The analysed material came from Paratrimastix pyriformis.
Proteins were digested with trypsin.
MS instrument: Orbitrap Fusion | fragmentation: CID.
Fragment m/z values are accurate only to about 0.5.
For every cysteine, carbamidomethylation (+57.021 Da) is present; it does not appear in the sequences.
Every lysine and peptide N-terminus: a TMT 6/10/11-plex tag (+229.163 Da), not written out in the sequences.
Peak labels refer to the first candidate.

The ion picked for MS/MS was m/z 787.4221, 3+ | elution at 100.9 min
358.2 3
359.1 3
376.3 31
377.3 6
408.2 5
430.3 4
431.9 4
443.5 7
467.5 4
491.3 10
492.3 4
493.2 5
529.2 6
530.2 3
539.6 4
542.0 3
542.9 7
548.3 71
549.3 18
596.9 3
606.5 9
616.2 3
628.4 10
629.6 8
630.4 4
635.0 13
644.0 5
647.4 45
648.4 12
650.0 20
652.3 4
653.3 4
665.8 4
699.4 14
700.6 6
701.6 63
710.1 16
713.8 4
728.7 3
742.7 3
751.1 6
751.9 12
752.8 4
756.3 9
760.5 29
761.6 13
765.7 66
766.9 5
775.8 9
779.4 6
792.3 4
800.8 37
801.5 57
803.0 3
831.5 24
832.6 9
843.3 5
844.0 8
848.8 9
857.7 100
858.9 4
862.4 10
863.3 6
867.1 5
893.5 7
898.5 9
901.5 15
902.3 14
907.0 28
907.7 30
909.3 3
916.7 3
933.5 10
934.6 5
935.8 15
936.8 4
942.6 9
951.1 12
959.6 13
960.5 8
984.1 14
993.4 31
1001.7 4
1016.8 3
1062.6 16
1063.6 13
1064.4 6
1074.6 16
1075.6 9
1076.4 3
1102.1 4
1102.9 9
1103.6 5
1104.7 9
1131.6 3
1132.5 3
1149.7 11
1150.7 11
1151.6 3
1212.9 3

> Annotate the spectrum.
376.3 y1, 377.3 y1 M+1, 430.3 b2, 491.3 y2, 492.3 y2 M+1, 529.2 b3, 548.3 y3, 549.3 y3 M+1, 606.5 y9 2+, 628.4 b4, 635.0 b10-H2O 2+, 647.4 y4, 648.4 y4 M+1, 650.0 y10 2+, 699.4 b5, 700.6 b5 M+1, 701.6 b11 2+, 760.5 y5, 761.6 y5 M+1, 765.7 b12 2+, 800.8 b13 2+, 831.5 y6, 832.6 y6 M+1, 857.7 b14 2+, 862.4 b6, 863.3 b6 M+1, 867.1 y14 2+, 907.0 b15 2+, 916.7 y15 2+, 933.5 b7, 934.6 b7 M+1, 935.8 b16 2+, 942.6 y7-NH3, 959.6 y7, 960.5 y7 M+1, 984.1 b17-H2O 2+, 993.4 b17 2+, 1001.7 y17 2+, 1062.6 b8, 1063.6 b8 M+1, 1074.6 y8, 1075.6 y8 M+1, 1131.6 b9-H2O, 1149.7 b9

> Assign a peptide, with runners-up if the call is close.
EAVVAYAESHDQALVGDK, probability 99%

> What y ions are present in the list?
y1, y2, y3, y4, y5, y6, y7, y8, y9, y10, y14, y15 and y17.